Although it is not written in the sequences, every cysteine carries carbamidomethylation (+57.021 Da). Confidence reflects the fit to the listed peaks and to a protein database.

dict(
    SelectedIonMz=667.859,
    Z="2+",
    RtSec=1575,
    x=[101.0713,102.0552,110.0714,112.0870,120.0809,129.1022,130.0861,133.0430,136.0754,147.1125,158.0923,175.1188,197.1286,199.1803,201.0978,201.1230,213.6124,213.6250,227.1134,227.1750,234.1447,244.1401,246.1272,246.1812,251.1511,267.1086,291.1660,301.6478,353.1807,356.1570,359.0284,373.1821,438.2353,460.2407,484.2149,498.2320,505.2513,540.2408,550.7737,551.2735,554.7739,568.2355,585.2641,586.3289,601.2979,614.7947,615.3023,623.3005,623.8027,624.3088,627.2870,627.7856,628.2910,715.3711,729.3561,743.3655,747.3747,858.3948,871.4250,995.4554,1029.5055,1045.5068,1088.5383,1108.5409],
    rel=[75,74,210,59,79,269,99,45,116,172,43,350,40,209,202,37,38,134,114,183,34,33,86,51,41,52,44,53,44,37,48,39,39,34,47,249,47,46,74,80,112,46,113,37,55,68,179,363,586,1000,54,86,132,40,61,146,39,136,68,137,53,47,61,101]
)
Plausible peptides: {"IIIHEQYFGSK": "high, 99%"}
PTMs: none
Molecular formula: C63H95N15O17
Calculated monoisotopic mass: 1333.7030 Da
Share of listed intensity explained: 34%
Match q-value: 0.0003
Order not fixed by the main ion series: none
Assigned peaks: {"imm(Q)": 101.07, "imm(E)": 102.06, "imm(H)": 110.07, "imm(F)": 120.08, "y1-H2O": 129.10, "y1-NH3": 130.09, "imm(Y)": 136.08, "y1": 147.11, "a2": 199.18, "b2": 227.18, "y2": 234.14, "y3": 291.17, "y4": 438.24, "y8++": 498.23, "y9++": 554.77, "internal-EQYF": 568.24, "y5": 601.30, "y6": 729.36, "y7": 858.39, "y8": 995.46, "y9": 1108.54}

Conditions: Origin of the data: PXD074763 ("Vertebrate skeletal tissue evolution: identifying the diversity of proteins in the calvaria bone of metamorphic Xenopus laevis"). Biological source: Xenopus laevis. The study characterises the protein composition of calvaria (frontoparietal) bone from metamorphic Xenopus laevis tadpoles, to compare variation between sister proteins produced by gene duplication. Bone matrix proteins were extracted sequentially with guanidine (E1) and then EDTA (E2) and analysed by shotgun proteomics. Sample conditions: material: calvaria bone (frontoparietal); time: stage NF60 (metamorphic tadpole). The sample was digested using trypsin. Fragment spectra were generated by HCD and measured on Q Exactive HF-X.